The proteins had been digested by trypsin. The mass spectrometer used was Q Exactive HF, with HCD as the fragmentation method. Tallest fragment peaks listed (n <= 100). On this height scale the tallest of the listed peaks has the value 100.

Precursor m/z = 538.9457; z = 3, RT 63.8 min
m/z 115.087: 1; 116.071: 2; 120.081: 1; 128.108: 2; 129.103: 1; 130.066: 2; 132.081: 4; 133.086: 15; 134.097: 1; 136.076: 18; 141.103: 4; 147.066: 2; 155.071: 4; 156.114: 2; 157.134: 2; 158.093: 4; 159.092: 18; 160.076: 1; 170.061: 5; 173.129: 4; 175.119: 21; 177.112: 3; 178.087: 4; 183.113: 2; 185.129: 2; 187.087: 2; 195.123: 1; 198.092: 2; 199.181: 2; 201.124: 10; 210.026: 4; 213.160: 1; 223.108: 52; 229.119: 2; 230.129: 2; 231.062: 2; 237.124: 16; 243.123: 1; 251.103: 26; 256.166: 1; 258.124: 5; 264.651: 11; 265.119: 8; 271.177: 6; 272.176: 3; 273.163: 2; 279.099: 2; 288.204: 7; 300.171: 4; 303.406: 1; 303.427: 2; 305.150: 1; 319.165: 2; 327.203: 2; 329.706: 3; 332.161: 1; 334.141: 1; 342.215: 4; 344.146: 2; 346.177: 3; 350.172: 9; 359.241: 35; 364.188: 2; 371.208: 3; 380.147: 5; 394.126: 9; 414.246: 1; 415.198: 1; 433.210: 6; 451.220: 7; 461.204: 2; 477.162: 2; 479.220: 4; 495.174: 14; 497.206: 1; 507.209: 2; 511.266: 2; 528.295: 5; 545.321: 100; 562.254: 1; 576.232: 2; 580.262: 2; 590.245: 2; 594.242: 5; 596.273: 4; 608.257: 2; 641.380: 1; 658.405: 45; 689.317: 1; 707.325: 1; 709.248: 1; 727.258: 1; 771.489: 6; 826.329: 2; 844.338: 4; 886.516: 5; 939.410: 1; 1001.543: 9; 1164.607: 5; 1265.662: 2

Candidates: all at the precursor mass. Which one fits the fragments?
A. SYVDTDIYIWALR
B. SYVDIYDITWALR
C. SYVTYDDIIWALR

Option C, SYVTYDDIIWALR. The b and y ion matches total 10 for A, 8 for B and 16 for C.

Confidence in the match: 0.99
Identified fragments:
* 545.321 = y4
* 223.108 = a2
* 658.405 = y5
* 359.241 = y3
* 251.103 = b2
* 175.119 = y1
* 136.076 = imm(Y)
* 159.092 = imm(W)
* 237.124 = internal-TY-CO
* 495.174 = internal-TYDD
* 264.651 = y4-NH3++
* 201.124 = internal-VT
* 394.126 = internal-YDD
* 350.172 = b3
* 1001.543 = y8
* 265.119 = internal-TY
* 288.204 = y2
* 451.220 = b4
* 433.210 = b4-H2O
* 271.177 = y2-NH3
* 771.489 = y6
* 1164.607 = y9
* 258.124 = internal-WA
* 528.295 = y4-NH3
* 886.516 = y7
* 380.147 = internal-TYD
* 342.215 = y3-NH3
* 173.129 = internal-VT-CO
* 158.093 = y1-NH3
* 300.171 = internal-IW
* 844.338 = b7
* 596.273 = b5-H2O
* 272.176 = internal-IW-CO
* 371.208 = internal-IWA
* 346.177 = internal-YVT-H2O
* 329.706 = y5++
* 185.129 = internal-AL
* 273.163 = y4++
* 279.099 = internal-YD
* 364.188 = internal-YVT
* 230.129 = internal-WA-CO
* 183.113 = internal-VT-H2O
* 344.146 = internal-DDI
* 231.062 = internal-DD
* 157.134 = internal-AL-CO
* 1265.662 = y10
* 826.329 = b7-H2O
* 229.119 = internal-DI
* 507.209 = internal-YDDI
* 641.380 = y5-NH3
* 939.410 = b8-H2O
* 332.161 = b3-H2O